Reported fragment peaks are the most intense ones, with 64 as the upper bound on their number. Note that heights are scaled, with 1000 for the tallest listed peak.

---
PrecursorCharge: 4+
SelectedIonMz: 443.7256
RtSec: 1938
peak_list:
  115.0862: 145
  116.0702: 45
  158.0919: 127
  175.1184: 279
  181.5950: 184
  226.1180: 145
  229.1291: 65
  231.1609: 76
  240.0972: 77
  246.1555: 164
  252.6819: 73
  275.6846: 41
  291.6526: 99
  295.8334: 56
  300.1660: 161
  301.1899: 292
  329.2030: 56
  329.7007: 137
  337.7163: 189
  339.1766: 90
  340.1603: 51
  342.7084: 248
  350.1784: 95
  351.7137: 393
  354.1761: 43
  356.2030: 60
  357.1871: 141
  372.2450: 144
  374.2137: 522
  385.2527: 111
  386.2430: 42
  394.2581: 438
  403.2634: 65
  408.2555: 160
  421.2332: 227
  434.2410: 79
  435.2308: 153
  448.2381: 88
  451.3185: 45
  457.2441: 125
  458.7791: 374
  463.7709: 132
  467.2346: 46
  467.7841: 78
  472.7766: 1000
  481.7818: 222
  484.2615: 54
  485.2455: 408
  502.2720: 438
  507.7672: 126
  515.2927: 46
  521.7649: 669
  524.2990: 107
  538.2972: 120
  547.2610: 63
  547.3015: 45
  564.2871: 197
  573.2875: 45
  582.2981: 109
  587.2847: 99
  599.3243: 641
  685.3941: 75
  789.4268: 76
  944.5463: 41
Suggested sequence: (tmtpro)-RAS(ph)TIEMPQQAR
Confidence in the match: fairly confident
Alternatives: -
Formula: C64[13C]7H124N21[15N]2O25PS
Monoisotopic mass: 1770.8773 Da
Share of listed intensity explained: 60%
Cleavages seen: 9 of 11
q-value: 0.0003
Protein: Phospholamban (Pln, P61014)
Protein's organism: Mus musculus
Peaks accounted for:
175.1184 → y1
246.1555 → y2
374.2137 → y3
502.2720 → y4
599.3243 → y5
300.1660 → y5^2
231.1609 → b1^2
350.1784 → b3^2
457.2441 → b5^2
521.7649 → b6^2
587.2847 → b7^2
158.0919 → y1-NH3
229.1291 → y2-NH3
356.2030 → y3-H2O
357.1871 → y3-NH3
484.2615 → y4-H2O
485.2455 → y4-NH3
582.2981 → y5-NH3
291.6526 → y5-NH3^2
301.1899 → b3-H3PO4^2
351.7137 → b4-H3PO4^2
408.2555 → b5-H3PO4^2
448.2381 → b5-H2O^2
944.5463 → b6-H3PO4
472.7766 → b6-H3PO4^2
538.2972 → b7-H3PO4^2
226.1180 → int. PQ
354.1761 → int. PQQ

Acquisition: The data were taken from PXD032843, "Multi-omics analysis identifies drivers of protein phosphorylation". Source species: Mus musculus. Sample details: strain: Collaborative Cross strains (mixed in multiplex); material: heart; treatment: fasted 6 hours; extract: Fe-NTA phosphopeptide enrichment; multiplexed samples: male and female mice of 58 Collaborative Cross strains plus pooled reference. Proteins were proteolysed with trypsin. The peptide ions were fragmented by HCD.